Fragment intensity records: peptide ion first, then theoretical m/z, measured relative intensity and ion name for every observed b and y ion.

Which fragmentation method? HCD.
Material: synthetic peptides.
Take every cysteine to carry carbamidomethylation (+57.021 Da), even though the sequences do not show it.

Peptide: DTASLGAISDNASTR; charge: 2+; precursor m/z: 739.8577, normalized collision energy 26
175.119(1.8) y1
217.082(6.6) b2
276.167(2.1) y2
288.119(6.0) b3
363.199(5.0) y3
375.151(14.6) b4
434.236(2.1) y4
488.235(4.7) b5
496.244(1.8) y10(2+)
545.257(7.4) b6
548.279(8.8) y5
552.786(2.7) y11(2+)
596.302(3.1) y12(2+)
616.294(15.3) b7
631.820(2.1) y13(2+)
663.306(13.5) y6
729.378(4.8) b8
750.338(64.3) y7
816.410(1.5) b9
863.422(44.8) y8
931.437(0.4) b10
934.459(23.4) y9
991.480(100.0) y10
1104.564(16.7) y11
1116.517(1.0) b12
1191.596(11.2) y12
1262.634(2.2) y13

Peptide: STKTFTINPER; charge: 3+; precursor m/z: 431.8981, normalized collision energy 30
159.095(1.5) b3(2+)
175.119(34.9) y1
189.087(5.1) b2
201.111(21.6) y3(2+)
304.162(7.3) y2
317.182(3.1) b3
333.676(1.3) b6(2+)
365.198(1.0) y6(2+)
401.214(100.0) y3
418.230(5.4) b4
515.257(91.2) y4
553.304(1.0) y9(2+)
565.298(7.5) b5
628.341(12.5) y5
666.346(32.8) b6
729.389(1.9) y6
779.430(3.3) b7
876.457(2.4) y7
977.505(2.2) y8

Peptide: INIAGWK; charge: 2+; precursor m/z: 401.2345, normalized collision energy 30
147.113(26.9) y1
228.134(69.7) b2
287.671(0.7) y5(2+)
333.192(23.1) y2
341.218(5.4) b3
390.214(55.7) y3
461.251(85.0) y4
574.335(90.9) y5
688.378(100.0) y6

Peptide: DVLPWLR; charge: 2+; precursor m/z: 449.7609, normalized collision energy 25
175.119(1.7) y1
215.103(48.0) b2
286.171(29.7) y4(2+)
288.203(1.0) y2
328.187(6.3) b3
342.713(18.3) y5(2+)
425.239(0.1) b4
474.282(4.3) y3
571.335(100.0) y4
611.319(0.1) b5
684.419(30.7) y5

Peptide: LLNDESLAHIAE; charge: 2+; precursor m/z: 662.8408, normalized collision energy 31
148.060(20.8) y1
219.098(24.7) y2
227.175(100.0) b2
332.182(5.5) y3
341.218(16.7) b3
456.245(12.1) b4
469.241(42.9) y4
492.735(0.8) y9(2+)
497.254(15.5) b9(2+)
540.278(31.4) y5
549.757(4.2) y10(2+)
553.796(3.8) b10(2+)
585.288(2.9) b5
589.314(2.6) b11(2+)
606.299(5.5) y11(2+)
653.362(9.5) y6
672.320(1.9) b6
740.394(33.9) y7
785.404(0.6) b7
856.441(2.0) b8
869.436(19.5) y8
984.463(25.6) y9
993.500(11.6) b9
1098.506(81.3) y10
1106.584(3.9) b10
1177.621(2.0) b11
1211.590(11.3) y11

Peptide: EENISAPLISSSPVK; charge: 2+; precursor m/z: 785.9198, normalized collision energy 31
147.113(3.5) y1
246.181(0.9) y2
259.092(20.4) b2
343.234(15.8) y3
373.135(43.6) b3
430.266(10.0) y4
464.279(5.2) y9(2+)
486.219(6.0) b4
499.798(0.3) y10(2+)
517.298(7.8) y5
573.251(2.2) b5
604.330(25.0) y6
644.289(2.6) b6
717.414(11.1) y7
830.498(3.6) y8
927.551(100.0) y9
998.588(31.6) y10
1085.620(93.2) y11
1198.704(8.9) y12
1312.747(6.5) y13

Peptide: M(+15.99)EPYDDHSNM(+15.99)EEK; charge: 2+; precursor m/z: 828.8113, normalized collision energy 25
147.113(3.1) y1
276.155(4.9) y2
277.085(14.4) b2
374.138(2.3) b3
377.158(0.8) y6(2+)
405.198(1.0) y3
537.201(1.2) b4
552.233(1.0) y4
553.198(0.9) b9(2+)
560.714(0.9) y9(2+)
642.246(1.0) y10(2+)
652.228(4.6) b5
666.276(1.5) y5
690.772(100.0) y11(2+)
753.308(5.3) y6
755.294(2.1) y12(2+)
755.758(4.0) b12(2+)
767.255(2.8) b6
890.367(7.2) y7
904.314(3.3) b7
991.346(1.4) b8
1005.394(6.7) y8
1105.389(2.0) b9
1120.421(4.8) y9
1252.425(1.8) b10
1283.484(1.8) y10
1380.537(19.3) y11
1510.510(2.2) b12

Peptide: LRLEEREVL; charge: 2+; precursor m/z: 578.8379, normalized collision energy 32
132.102(5.7) y1
231.170(3.8) y2
270.192(6.0) b2
399.235(9.0) b6(2+)
463.756(15.5) b7(2+)
512.319(12.0) b4
513.291(8.7) b8(2+)
516.314(7.0) y4
522.296(100.0) y8(2+)
641.362(6.8) b5
645.357(15.1) y5
774.399(8.5) y6
887.483(24.9) y7

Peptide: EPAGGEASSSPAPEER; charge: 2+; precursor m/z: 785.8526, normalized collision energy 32
175.119(14.7) y1
298.140(11.7) b3
304.162(26.9) y2
530.257(73.0) y4
698.347(99.2) y6
785.379(42.5) y7
872.411(69.3) y8
959.443(83.0) y9
1030.480(100.0) y10
1159.523(25.5) y11
1216.544(14.0) y12
1273.566(33.8) y13
1344.603(17.0) y14